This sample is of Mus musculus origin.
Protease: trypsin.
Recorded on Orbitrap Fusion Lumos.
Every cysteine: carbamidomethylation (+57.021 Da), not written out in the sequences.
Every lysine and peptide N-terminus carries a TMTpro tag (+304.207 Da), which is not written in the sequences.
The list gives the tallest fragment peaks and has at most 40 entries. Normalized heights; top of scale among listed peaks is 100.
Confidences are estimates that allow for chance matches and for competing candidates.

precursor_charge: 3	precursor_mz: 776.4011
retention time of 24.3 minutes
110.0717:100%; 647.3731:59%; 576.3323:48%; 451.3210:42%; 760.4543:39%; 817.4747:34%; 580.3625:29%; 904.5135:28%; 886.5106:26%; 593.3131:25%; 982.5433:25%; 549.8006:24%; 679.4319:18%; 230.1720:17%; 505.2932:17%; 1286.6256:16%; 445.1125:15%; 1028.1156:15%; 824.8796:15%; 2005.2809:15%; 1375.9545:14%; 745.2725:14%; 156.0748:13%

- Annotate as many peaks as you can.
  451.3210 = y1 | 580.3625 = y2 | 679.4319 = y3 | 982.5433 = y6 | 1286.6256 = y9 | 505.2932 = b2 | 576.3323 = b3 | 647.3731 = b4 | 760.4543 = b5 | 817.4747 = b6 | 904.5135 = b7 | 549.8006 = b9 2+ | 593.3131 = b10 2+ | 824.8796 = b14 2+ | 110.0717 = immonium H

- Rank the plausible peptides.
  EAAALGSHGSCSSEVEK
Probability correct: 99%
Other contenders: nothing close

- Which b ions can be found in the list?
  b2, b3, b4, b5, b6, b7, b9, b10 and b14.

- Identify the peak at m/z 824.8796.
  Peak at m/z 824.8796, assigned b14 2+: the first 14 residues (EAAALGSHGSCSSE), charge 2+.

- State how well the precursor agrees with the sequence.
  With a calculated m/z of 776.3979, the error comes to +4.1 ppm.

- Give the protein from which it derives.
  V-type proton ATPase subunit G 1 (Atp6v1g1, Q9CR51), residues 59 to 75.